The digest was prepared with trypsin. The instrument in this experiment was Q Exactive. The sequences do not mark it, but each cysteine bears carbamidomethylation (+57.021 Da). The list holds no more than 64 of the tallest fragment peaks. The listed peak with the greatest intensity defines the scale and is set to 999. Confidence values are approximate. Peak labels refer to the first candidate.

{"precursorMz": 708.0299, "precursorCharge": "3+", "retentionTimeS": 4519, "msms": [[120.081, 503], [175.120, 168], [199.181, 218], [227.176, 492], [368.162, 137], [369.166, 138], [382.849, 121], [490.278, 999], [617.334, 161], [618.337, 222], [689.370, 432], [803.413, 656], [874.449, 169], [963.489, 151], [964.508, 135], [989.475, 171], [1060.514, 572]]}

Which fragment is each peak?
120.081,imm(F)
175.120,y1
199.181,a2
227.176,b2
490.278,y4
617.334,b5
618.337,y5
689.370,y6
803.413,y7
874.449,y8
963.489,b8
989.475,y9
1060.514,y10

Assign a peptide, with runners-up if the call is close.
LIENFFQAVADANAQPFAR (firm)

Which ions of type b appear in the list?
b2, b5 and b8.

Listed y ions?
y1, y4, y5, y6, y7, y8, y9 and y10.

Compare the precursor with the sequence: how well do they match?
The theoretical value, m/z 708.0287, yields a relative error of +1.7 ppm.